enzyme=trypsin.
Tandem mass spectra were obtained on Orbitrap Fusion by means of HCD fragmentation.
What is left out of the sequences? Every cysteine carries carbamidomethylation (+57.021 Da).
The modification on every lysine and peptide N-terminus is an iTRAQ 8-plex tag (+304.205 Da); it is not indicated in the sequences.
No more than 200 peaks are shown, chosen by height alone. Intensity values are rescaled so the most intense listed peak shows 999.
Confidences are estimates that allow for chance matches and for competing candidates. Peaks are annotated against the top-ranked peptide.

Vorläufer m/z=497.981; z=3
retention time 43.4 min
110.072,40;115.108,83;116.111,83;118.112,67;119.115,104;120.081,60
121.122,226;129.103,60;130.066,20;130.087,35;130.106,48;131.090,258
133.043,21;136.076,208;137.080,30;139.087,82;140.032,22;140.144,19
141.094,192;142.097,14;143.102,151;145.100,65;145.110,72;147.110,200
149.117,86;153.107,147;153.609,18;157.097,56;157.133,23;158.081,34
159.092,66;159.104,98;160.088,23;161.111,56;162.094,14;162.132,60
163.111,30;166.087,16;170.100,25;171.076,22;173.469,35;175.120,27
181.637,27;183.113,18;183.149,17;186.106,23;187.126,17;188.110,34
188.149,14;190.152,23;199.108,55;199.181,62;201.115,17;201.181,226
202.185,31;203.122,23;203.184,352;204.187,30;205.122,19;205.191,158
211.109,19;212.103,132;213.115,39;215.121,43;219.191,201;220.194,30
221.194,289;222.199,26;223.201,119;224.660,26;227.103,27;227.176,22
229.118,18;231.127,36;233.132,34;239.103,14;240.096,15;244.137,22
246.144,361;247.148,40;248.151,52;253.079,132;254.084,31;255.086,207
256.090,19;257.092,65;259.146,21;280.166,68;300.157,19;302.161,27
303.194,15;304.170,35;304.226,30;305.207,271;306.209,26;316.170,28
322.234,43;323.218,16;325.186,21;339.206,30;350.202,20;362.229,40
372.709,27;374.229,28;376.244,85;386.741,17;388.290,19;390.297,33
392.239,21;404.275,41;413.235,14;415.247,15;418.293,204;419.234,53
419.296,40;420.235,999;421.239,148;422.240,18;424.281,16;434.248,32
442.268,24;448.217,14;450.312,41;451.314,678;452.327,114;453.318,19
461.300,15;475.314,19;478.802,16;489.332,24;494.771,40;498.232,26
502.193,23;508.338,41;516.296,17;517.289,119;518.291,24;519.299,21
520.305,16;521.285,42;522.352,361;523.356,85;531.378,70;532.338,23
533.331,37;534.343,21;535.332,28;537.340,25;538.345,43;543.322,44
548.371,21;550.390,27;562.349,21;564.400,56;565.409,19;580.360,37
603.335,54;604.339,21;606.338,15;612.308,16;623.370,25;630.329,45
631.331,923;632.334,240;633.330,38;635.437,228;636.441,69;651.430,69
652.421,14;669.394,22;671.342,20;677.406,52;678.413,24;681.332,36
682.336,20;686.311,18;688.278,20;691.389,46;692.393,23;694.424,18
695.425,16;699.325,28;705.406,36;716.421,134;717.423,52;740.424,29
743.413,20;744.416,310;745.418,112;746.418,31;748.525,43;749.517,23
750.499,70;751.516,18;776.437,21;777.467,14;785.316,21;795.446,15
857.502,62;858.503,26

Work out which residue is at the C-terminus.
K (lysine).

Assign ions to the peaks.
| m/z | ion |
|---|---|
| 451.314 | y1+ |
| 522.352 | y2+ |
| 635.437 | y3+ |
| 748.525 | y4+ |
| 420.235 | b1+ |
| 517.289 | b2+ |
| 631.331 | b3+ |
| 744.416 | b4+ |
| 857.502 | b5+ |
| 392.239 | a1+ |
| 603.335 | a3+ |
| 716.421 | a4+ |
| 325.186 | internal PNI |
| 115.108 | reporter |
| 116.111 | reporter |
| 118.112 | reporter |
| 119.115 | reporter |
| 121.122 | reporter |
| 421.239 | b1+ isotope |
| 422.240 | b1+ 2nd isotope |
| 518.291 | b2+ isotope |
| 523.356 | y2+ isotope |
| 604.339 | a3+ isotope |
| 632.334 | b3+ isotope |
| 636.441 | y3+ isotope |
| 717.423 | a4+ isotope |
| 745.418 | b4+ isotope |
| 746.418 | b4+ 2nd isotope |
| 858.503 | b5+ isotope |

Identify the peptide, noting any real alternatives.
- DPNIIIAK: 99%

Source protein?
Protein disulfide-isomerase (A0A4X1VB20), residues 598 to 605; number of other genes with the same peptide: 7.